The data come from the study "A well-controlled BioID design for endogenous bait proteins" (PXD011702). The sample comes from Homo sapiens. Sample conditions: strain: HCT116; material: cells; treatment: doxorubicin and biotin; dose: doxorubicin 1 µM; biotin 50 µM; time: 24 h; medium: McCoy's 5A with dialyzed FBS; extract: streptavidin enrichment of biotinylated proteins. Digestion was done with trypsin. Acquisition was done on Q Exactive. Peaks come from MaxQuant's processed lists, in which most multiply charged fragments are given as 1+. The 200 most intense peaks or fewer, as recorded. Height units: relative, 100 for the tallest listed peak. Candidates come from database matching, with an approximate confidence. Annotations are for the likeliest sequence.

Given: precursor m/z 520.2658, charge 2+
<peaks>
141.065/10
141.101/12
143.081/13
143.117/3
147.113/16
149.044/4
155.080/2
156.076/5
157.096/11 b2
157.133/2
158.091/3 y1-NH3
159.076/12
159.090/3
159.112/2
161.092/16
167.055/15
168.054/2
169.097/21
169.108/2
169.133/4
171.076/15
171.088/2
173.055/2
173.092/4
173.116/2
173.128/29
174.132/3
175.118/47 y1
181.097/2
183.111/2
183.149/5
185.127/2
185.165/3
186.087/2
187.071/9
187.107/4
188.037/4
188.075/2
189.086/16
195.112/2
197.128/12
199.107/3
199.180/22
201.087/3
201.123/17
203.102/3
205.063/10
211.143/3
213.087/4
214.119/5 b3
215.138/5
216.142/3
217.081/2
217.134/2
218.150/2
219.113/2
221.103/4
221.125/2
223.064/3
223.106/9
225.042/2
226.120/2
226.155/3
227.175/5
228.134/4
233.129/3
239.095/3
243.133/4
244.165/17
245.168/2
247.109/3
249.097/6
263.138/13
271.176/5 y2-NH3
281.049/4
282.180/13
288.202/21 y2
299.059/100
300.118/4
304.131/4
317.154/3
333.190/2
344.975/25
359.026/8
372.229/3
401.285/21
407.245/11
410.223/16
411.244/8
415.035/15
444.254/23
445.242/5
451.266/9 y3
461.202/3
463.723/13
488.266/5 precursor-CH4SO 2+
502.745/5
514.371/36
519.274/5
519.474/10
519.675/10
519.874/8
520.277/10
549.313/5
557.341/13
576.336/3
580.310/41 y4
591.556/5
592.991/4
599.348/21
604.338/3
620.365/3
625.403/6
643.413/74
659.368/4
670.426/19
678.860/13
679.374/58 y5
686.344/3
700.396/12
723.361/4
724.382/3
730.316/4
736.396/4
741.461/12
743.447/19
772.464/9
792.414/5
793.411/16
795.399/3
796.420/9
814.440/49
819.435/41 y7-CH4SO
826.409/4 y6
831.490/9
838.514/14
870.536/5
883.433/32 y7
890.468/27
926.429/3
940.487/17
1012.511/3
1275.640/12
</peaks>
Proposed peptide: GVGM[Oxidation]VEYLR (99%)
Modified residues: oxidation on M4 | Calculated mass: 1038.5168 Da | Precursor mass error: +0.2 ppm | Explained intensity: 19% | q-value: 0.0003 | Protein match: Serine/arginine-rich splicing factor 9 (SRSF9, Q13242) | Location: 146-154 | Taxon: Homo sapiens | Observed mass: 1038.517 Da | Cleavage: one end was not made by the enzyme | Order not fixed by the main ion series: G1-V2